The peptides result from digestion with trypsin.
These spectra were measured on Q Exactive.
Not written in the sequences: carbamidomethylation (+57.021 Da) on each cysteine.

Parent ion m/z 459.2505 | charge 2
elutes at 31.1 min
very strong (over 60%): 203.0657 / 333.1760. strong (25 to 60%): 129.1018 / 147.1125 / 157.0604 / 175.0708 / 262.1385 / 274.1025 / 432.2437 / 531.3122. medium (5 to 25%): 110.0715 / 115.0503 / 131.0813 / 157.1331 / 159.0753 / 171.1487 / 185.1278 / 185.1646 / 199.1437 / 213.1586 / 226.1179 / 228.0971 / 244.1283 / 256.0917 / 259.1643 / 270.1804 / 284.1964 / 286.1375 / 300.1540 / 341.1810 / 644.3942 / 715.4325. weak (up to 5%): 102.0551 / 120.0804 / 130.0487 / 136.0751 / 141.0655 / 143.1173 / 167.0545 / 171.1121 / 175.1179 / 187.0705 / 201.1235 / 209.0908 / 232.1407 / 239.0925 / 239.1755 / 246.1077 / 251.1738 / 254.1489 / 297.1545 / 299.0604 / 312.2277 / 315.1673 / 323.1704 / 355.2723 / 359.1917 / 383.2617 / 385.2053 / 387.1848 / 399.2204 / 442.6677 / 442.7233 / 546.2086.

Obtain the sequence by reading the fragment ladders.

Neutral mass 916.486 Da (precursor m/z 459.2505, 2+).

y series, C-terminal end first, starting from the mass of water plus a proton (19.018):
y1 147.1125: +128.0947 = K
y2 262.1385: +115.0260 = D
y3 333.1760: +71.0375 = A
y4 432.2437: +99.0677 = V
y5 531.3122: +99.0685 = V
y6 644.3942: +113.0820 = L/I
y7 715.4325: +71.0383 = A
End of the y ladder to MH+: 202.06 = possibly A + M, or D + S

The b series is read from the N-terminus and starts from a proton (1.007):
b2 203.0657: +202.0584 = possibly A + M, or D + S
b3 274.1025: +71.0368 = A
b4 387.1848: +113.0823 = L/I

Reading, N- to C-terminus: <202.0584>ALVVADK (unresolved stretches are given as masses). L is written for L/I.

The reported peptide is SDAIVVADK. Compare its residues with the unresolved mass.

202.0584: SD, 202.059 by calculation
Calculated mass 916.487 Da; observed 916.486 Da.

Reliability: firm
Matched peaks: y1 (147.1125), y2 (262.1385), y3 (333.1760), y4 (432.2437), y5 (531.3122), y6 (644.3942), y7 (715.4325), b2 (203.0657), b3 (274.1025), b4 (387.1848), y1-H2O (129.1018), y2-H2O (244.1283), y3-H2O (315.1673), b3-H2O (256.0917), a2 (175.0708), a3 (246.1077), a4 (359.1917), internal VA-CO (143.1173), internal AI-CO (157.1331), internal DA-CO (159.0753), internal VA (171.1121), internal VV-CO (171.1487), internal AI (185.1278), internal IV-CO (185.1646), internal DA (187.0705), internal VV (199.1437), internal IV (213.1586), internal VVA (270.1804), internal AIV (284.1964), internal VAD (286.1375), internal DAI (300.1540), internal IVV (312.2277), internal AIVV (383.2617), internal VVAD (385.2053), internal DAIV (399.2204)